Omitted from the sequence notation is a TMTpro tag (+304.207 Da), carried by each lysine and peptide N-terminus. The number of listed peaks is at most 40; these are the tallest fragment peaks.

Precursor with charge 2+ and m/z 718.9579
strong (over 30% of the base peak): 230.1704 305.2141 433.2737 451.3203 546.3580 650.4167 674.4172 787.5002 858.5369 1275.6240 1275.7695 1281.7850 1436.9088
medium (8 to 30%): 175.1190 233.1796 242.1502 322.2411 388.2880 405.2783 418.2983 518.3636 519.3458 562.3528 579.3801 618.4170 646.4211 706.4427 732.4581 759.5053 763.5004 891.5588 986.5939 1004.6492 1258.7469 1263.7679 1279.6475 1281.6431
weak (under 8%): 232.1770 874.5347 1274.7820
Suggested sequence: QIQLAQK (confidence 0.99)
Chemical formula: C52[13C]14H115N13[15N]4O17 | Theoretical neutral mass: 1435.9008 Da | Matched intensity: 63% | Backbone bonds with an ion: 6 of 6 | Protein match: Hepatocyte growth factor-regulated tyrosine kinase substrate (HGS, O14964) | Order not shown by the fragments: none
Matched peaks: 242.1502 IQ internal | 305.2141 tag ion | 405.2783 a1 | 433.2737 b1 | 451.3203 y1 | 518.3636 a2 | 546.3580 b2 | 562.3528 y2-NH3 | 579.3801 y2 | 646.4211 a3 | 650.4167 y3 | 674.4172 b3 | 759.5053 a4 | 763.5004 y4 | 787.5002 b4 | 858.5369 b5 | 874.5347 y5-NH3 | 891.5588 y5 | 986.5939 b6 | 1004.6492 y6 | 1436.9088 parent

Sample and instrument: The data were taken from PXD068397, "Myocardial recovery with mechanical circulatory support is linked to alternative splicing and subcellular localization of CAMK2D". The sample was sourced from Homo sapiens. Cleaved with trypsin. Recorded on Q Exactive HF-X. Peaks come from MaxQuant's processed lists, in which most multiply charged fragments are given as 1+.